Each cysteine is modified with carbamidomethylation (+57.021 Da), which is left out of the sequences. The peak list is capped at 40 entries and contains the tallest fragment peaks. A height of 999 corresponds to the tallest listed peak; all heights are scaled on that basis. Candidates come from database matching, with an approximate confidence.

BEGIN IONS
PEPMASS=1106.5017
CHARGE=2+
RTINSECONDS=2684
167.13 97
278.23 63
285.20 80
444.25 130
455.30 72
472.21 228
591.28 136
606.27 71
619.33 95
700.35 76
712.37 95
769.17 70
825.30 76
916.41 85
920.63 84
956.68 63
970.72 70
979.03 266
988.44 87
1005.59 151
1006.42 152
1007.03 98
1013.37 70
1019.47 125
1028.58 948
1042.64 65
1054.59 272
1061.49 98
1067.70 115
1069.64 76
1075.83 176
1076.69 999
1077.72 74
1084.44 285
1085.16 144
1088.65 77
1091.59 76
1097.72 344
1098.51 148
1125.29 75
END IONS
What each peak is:
278.23: b2
444.25: a4
455.30: b4-NH3
472.21: b4
591.28: a5
619.33: b5
712.37: y6
825.30: y7
988.44: y8
1069.64: b10-H2O
1097.72: prec-H2O++
Candidate: NYGHFPGINSHYLGGCQYK
Confidence: 0.90
Mods: only the fixed ones
Molecular formula: C100H138N28O28S
Calculated mass: 2210.9956 Da
Mass error: -3.1 ppm
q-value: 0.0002
Protein match: Calcium-independent phospholipase A2-gamma (PNPLA8, Q9NP80)
Observed mass: 2210.989 Da
Order taken from the database: N1-Y2, G3-H4, P6-H11, G14-K19

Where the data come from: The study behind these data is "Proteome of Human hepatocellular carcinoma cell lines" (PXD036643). Sample source (organism): Homo sapiens. Experimental condition: run type: fraction series; strain: HCCLM3; material: cultured cells; health: hepatocellular carcinoma; medium: DMEM with 10% fetal bovine serum; extract: whole-cell lysate tryptic peptides, high-pH reversed-phase fractionated; fraction: 6. For digestion, trypsin was used. The peptide ions were fragmented by HCD; the mass spectrometer was Q Exactive HF. MS2 resolution: low (0.5 m/z tolerance).